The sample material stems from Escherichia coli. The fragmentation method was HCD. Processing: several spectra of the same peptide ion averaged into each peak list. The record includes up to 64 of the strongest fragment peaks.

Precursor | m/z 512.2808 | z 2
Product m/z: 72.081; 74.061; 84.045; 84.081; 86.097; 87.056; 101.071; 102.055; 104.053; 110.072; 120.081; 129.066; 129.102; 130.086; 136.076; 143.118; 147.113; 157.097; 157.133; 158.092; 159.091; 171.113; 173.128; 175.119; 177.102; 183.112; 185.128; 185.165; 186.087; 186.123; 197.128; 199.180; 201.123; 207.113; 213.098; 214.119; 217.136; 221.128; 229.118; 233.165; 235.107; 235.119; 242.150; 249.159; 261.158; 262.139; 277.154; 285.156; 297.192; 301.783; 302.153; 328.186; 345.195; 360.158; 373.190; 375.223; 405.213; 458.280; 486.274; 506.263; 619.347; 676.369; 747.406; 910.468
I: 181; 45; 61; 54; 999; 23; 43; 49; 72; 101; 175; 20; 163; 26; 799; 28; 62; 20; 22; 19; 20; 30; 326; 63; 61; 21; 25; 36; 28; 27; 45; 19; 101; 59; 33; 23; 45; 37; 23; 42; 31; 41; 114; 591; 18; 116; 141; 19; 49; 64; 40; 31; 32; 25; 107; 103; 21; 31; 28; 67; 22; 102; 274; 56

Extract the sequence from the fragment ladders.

Neutral precursor mass: 1022.547 Da, from m/z 512.2808 at charge 2+.

The y ions, taken from the C-terminus, build up from water plus a proton (19.018):
y1 147.113: +128.095 = K
y2 262.139: +115.026 = D
y3 375.223: +113.084 = L/I
y4 506.263: +131.040 = M
y5 619.347: +113.084 = L/I
y6 676.369: +57.022 = G
y7 747.406: +71.037 = A
y8 910.468: +163.062 = Y
MH+ minus the last y ion: 113.09 = L/I

Reading from the N-terminal end, the b series starts at a proton (1.007):
b2 277.154: +276.147 = possibly L/I + Y (order not shown)
b ion 405.213: +128.059 = possibly Q, or A + G (order not shown)

Peptide matched to the spectrum: LYAGLMIDK, computed mass 1022.547 Da. Caveat: nothing in these steps tells L from I.

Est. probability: 99%
Assigned peaks: {"147.113": "y1 +K", "262.139": "y2 +D", "375.223": "y3 +I", "506.263": "y4 +M", "619.347": "y5 +L", "676.369": "y6 +G", "747.406": "y7 +A", "910.468": "y8 +Y", "277.154": "b2 +LY", "405.213": "b4 +AG", "129.102": "y1-H2O", "130.086": "y1-NH3", "249.159": "a2", "101.071": "int AG-CO", "129.066": "int AG", "143.118": "int GL-CO", "171.113": "int GL", "201.123": "int ID-CO", "207.113": "int YA-CO", "229.118": "int ID", "235.107": "int YA", "242.150": "int AGL", "302.153": "int GLM", "360.158": "int MID", "373.190": "int AGLM", "84.081": "imm(K-NH3)", "86.097": "imm(L/I)", "104.053": "imm(M)", "136.076": "imm(Y)"}